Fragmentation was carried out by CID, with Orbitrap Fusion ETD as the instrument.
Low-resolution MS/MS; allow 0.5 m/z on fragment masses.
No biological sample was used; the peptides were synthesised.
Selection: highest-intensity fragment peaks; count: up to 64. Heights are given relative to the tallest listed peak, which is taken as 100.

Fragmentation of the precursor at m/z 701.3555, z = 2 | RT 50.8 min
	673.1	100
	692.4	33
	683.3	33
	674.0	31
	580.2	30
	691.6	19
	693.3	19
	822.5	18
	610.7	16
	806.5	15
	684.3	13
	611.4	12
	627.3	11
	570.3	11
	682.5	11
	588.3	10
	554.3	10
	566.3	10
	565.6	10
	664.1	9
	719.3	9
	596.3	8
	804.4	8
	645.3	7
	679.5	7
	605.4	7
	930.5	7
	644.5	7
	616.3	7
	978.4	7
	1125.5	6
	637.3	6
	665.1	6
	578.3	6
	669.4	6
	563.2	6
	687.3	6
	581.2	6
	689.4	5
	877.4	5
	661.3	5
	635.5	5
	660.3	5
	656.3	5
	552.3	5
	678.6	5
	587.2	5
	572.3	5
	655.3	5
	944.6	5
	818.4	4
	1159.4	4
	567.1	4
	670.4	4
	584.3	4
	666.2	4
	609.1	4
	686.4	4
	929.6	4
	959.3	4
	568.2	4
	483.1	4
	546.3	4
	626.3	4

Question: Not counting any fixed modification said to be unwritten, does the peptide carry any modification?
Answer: No, none to report.

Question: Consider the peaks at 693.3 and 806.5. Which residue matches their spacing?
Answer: Here the gap is 113.2, a match for leucine or isoleucine (L/I) with its residue mass of 113.1.

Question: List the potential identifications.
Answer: YLFTALLPHDPD
Estimated confidence: firm
Close rivals: none in contention

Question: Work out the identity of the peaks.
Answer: 483.1: y(4); 554.3: y(10)-H2O(2+); 578.3: b(5)-H2O; 580.2: y(5); 581.2: y(5)+i; 596.3: b(5); 692.4: parent-H2O(2+); 693.3: y(6); 804.4: b(7)-H2O; 806.5: y(7); 822.5: b(7); 877.4: y(8); 978.4: y(9); 1125.5: y(10)

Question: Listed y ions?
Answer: y4, y5, y6, y7, y8, y9 and y10.

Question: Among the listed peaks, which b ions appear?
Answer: b5 and b7.

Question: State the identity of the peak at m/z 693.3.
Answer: What appears at m/z 693.3 is y(6), namely the last 6 residues (LPHDPD), charge 1+.